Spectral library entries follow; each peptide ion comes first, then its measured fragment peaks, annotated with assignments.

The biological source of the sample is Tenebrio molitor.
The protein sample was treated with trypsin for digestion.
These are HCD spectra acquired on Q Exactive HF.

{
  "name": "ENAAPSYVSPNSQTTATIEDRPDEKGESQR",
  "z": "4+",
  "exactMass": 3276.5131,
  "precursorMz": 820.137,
  "msms": [[129.103, 330], [130.087, 94], [136.076, 457, "imm Y"], [147.113, 159], [175.119, 194, "y1"], [178.053, 131], [185.092, 192], [201.026, 485], [201.049, 226], [204.087, 128], [216.134, 294], [226.083, 169, "b2-H2O"], [244.093, 171, "b2"], [263.140, 121], [269.125, 149], [297.120, 564, "b3-H2O"], [302.575, 107], [311.208, 130], [315.130, 500, "b3"], [329.220, 339], [330.147, 188, "PSY-H2O internal"], [348.156, 277, "PSY internal"], [368.156, 148, "b4-H2O"], [386.167, 212, "b4"], [404.122, 106], [419.229, 124], [447.226, 161, "PSYV internal"], [534.257, 158, "PSYVS internal"], [601.299, 121, "y10 2+"], [603.305, 338], [659.840, 147], [711.364, 127], [723.345, 116, "y12 2+"], [758.402, 96], [767.411, 999], [768.437, 600], [771.891, 220], [781.370, 151], [787.041, 263, "y21 3+"], [810.375, 243], [810.863, 102], [811.399, 133], [812.411, 140], [816.044, 99, "y22 3+"], [816.384, 163, "y7-NH3"], [830.408, 251, "y14 2+"], [833.408, 193, "y7"], [865.389, 100], [865.929, 212, "y15 2+"], [916.440, 285, "y16 2+"], [917.428, 177], [952.421, 138], [964.789, 186, "y26 3+"], [965.136, 243], [966.969, 301, "y17 2+"], [967.958, 181], [1030.997, 104, "y18 2+"], [1074.509, 149, "y19 2+"], [1131.522, 127, "y20 2+"], [1180.069, 582, "y21 2+"], [1205.601, 728], [1207.587, 127], [1223.587, 458, "y22 2+"], [1273.608, 181]]
}
Estimated confidence: firm

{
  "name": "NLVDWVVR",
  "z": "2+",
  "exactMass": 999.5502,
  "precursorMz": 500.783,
  "msms": [[110.072, 32], [120.081, 90], [129.102, 193], [130.065, 59], [130.086, 123], [136.076, 217], [138.092, 43], [141.102, 134], [143.118, 412], [147.113, 171], [155.118, 68], [156.102, 41], [159.091, 80, "imm W"], [169.170, 23], [173.129, 62], [175.119, 120, "y1"], [183.113, 193], [184.097, 23], [185.165, 40], [197.165, 48], [199.181, 28], [200.139, 555, "a2"], [201.123, 999], [217.082, 37], [217.136, 28], [228.134, 162, "b2"], [229.117, 114], [242.186, 101], [245.130, 22], [249.160, 25], [251.103, 20], [257.161, 33, "y2-NH3"], [258.146, 21], [260.143, 22], [268.165, 29], [270.181, 20], [274.188, 27, "y2"], [277.155, 36], [278.153, 174], [279.098, 47], [302.114, 21], [302.578, 33], [327.202, 53, "b3"], [356.229, 20, "y3-NH3"], [373.256, 44, "y3"], [380.145, 210], [391.238, 56], [392.181, 36], [401.181, 52, "VDW internal"], [452.265, 22], [465.236, 33], [493.230, 80], [519.293, 70], [554.302, 85], [555.297, 100], [559.335, 311, "y4"], [632.373, 27], [642.364, 25], [669.330, 49], [674.362, 343, "y5"], [770.376, 155], [773.430, 416, "y6"], [896.502, 92], [998.541, 34]]
}
Estimated confidence: firm

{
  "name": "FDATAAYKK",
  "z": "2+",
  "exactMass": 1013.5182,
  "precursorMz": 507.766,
  "msms": [[110.072, 93], [120.081, 999, "imm F"], [129.066, 34], [129.103, 714, "y1-H2O"], [130.087, 136, "y1-NH3"], [131.081, 36], [133.043, 56], [136.076, 216, "imm Y"], [141.102, 44], [143.118, 482], [145.097, 36, "AT-CO internal"], [147.113, 239, "y1"], [157.134, 47], [159.077, 56], [169.097, 35], [173.092, 67, "AT internal"], [173.129, 121], [175.119, 138], [178.053, 185], [181.096, 47], [187.144, 73], [191.118, 57], [193.097, 98], [195.113, 99], [197.129, 41], [201.123, 40], [210.025, 71], [212.104, 54], [212.139, 75], [213.087, 36], [215.139, 36], [217.098, 168], [219.113, 47], [226.119, 67, "ATA-H2O internal"], [235.108, 244, "a2"], [240.134, 39], [244.129, 76, "ATA internal"], [263.103, 356, "b2"], [267.115, 42], [270.108, 34], [272.160, 139], [275.207, 142, "y2"], [292.166, 101, "YK internal"], [295.110, 35], [300.156, 39], [315.166, 66, "ATAA internal"], [322.164, 38], [334.139, 65, "b3"], [370.688, 139], [405.517, 34], [431.238, 79], [438.273, 83, "y3"], [448.251, 34], [478.229, 34], [499.267, 73], [580.347, 137, "y5"], [643.319, 206], [680.327, 46], [681.396, 146, "y6"], [714.416, 160], [727.352, 37], [740.370, 128], [752.433, 253, "y7"], [867.458, 194, "y8"]]
}
Estimated confidence: firm

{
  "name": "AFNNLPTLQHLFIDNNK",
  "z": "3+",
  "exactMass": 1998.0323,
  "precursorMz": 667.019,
  "msms": [[110.071, 132, "imm H"], [119.082, 181], [120.081, 999, "imm F"], [129.102, 372, "y1-H2O"], [130.087, 107, "y1-NH3"], [136.076, 218], [143.118, 119], [147.113, 153, "y1"], [171.113, 145], [175.119, 220], [181.097, 110], [184.072, 88], [191.118, 575, "a2"], [195.076, 79], [199.108, 149], [200.139, 138], [212.067, 117], [217.133, 197], [219.112, 194, "b2"], [228.133, 95], [229.093, 359], [230.115, 144], [245.128, 188], [261.157, 142, "y2"], [262.118, 86], [267.149, 76], [295.143, 115], [342.176, 140, "NNL internal"], [346.176, 284], [359.029, 96], [375.198, 156, "y3"], [387.268, 144], [402.174, 97], [445.247, 193], [447.198, 88, "b4"], [490.225, 146, "y4"], [515.259, 77], [560.286, 121, "b5"], [577.308, 101, "PTLQH internal"], [594.307, 149], [603.310, 113, "y5"], [658.838, 220], [662.322, 116], [672.358, 98], [690.394, 114, "PTLQHL internal"], [711.875, 90, "y12-NH3 2+"], [720.387, 466, "y12 2+"], [738.316, 90], [750.377, 223, "y6"], [791.373, 270], [813.497, 96], [817.464, 84], [837.463, 91], [863.461, 166, "y7"], [890.438, 417], [950.541, 75], [989.506, 231], [1000.528, 203, "y8"], [1001.517, 81], [1090.553, 227], [1101.589, 156], [1102.597, 509], [1111.566, 88, "y9-NH3"], [1439.766, 117, "y12"]]
}
Estimated confidence: firm